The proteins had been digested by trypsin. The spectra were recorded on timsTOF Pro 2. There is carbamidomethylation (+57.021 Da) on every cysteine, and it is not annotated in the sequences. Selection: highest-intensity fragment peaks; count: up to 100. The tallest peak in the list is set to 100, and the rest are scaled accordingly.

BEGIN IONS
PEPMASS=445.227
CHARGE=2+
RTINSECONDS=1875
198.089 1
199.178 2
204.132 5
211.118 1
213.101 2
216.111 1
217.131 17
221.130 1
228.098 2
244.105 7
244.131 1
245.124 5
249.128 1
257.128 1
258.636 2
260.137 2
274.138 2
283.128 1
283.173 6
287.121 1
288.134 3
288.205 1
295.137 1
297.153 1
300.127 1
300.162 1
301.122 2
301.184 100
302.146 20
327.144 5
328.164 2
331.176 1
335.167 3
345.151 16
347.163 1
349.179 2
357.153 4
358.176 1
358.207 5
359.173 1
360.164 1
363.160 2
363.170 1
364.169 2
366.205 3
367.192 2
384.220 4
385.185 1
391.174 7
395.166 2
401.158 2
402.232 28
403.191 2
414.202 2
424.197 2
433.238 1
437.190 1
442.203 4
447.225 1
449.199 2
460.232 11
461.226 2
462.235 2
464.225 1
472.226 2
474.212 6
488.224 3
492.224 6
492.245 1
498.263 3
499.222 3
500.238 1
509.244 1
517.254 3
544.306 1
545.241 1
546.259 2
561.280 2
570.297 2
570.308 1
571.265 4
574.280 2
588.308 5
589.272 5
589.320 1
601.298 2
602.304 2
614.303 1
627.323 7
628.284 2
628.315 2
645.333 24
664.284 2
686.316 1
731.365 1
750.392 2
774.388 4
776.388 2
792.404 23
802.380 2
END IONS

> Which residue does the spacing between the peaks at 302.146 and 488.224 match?
The interval measures 186.078 and matches tryptophan (W), residue mass 186.079.

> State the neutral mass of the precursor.
The neutral mass is 888.439 Da, from (m/z − 1.00728) × 2.

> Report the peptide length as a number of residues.
Peptide length = 8 residues.

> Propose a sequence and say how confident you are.
1. PFGWTPGK [0.99]

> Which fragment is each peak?
* 301.18 = y3
* 402.23 = y4
* 645.33 = y6
* 792.40 = y7
* 302.15 = b3
* 217.13 = a2
* 345.15 = int. GWT
* 460.23 = a4
* 244.11 = int. GW
* 627.32 = y6-H2O
* 391.17 = int. FGW
* 283.17 = y3-H2O
* 204.13 = y2
* 327.14 = int. GWT-H2O
* 589.27 = b5
* 588.31 = y5
* 245.12 = b2
* 384.22 = y4-H2O
* 571.27 = b5-H2O
* 442.20 = int. GWTP
* 774.39 = y7-H2O
* 488.22 = b4
* 561.28 = a5
* 385.19 = int. WTP
* 686.32 = b6
* 216.11 = int. GW-CO
* 570.31 = y5-H2O

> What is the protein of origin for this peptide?
Eosinophil peroxidase (Epx, P49290), residues 183 to 190.

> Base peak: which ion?
m/z: 301.184 | Ion: y3 | Description: the last 3 residues (PGK), charge 1+